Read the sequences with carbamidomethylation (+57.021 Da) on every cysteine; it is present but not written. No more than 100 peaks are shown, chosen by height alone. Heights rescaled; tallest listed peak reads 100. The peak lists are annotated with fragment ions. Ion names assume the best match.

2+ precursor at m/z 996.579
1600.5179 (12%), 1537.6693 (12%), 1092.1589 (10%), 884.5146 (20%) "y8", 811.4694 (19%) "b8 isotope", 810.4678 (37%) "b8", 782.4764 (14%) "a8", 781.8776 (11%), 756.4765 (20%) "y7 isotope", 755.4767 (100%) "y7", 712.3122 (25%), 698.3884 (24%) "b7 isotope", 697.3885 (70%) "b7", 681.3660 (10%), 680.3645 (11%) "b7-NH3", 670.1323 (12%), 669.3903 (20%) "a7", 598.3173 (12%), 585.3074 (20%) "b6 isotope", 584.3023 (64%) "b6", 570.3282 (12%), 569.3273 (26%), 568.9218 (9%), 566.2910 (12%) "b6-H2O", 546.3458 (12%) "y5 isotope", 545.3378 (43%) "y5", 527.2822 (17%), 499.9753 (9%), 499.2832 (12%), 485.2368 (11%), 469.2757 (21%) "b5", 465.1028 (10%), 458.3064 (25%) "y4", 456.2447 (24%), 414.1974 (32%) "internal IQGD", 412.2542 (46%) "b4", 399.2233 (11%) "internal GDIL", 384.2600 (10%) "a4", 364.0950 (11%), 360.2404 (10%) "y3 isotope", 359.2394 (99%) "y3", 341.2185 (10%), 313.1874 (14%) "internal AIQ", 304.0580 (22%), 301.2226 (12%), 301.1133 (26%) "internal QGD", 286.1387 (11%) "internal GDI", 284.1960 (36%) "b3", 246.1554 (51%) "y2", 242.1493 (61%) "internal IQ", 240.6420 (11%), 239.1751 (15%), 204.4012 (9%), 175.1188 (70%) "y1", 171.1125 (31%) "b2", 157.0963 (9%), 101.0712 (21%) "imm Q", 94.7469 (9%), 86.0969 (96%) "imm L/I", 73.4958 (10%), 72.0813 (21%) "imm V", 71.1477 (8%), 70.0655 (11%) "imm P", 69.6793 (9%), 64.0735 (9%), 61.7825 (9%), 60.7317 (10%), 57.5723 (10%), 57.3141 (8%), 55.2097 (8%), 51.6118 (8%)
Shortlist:
#1 VAIQGDILGLQEPLSVLAR	very strong
Modified residues: none
Molecular formula: C89H154N24O27
Calculated mass: 1991.1415 Da
Explained intensity: 73%
Bond coverage: 14 of 18
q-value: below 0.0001
From protein: Presequence protease, mitochondrial (CNAG_01339, J9VMX9)
Position in protein: 797-815
Neutral mass: 1991.143 Da

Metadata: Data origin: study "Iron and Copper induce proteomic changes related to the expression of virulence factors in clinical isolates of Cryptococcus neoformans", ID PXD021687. The sample originates from Cryptococcus neoformans VNI. Sample details: strain: clinical isolate 2807 (VNI); material: cytoplasmic protein extract of yeast cells; medium: minimal medium. Digestion was done with trypsin. MS/MS acquired on Q Exactive HF.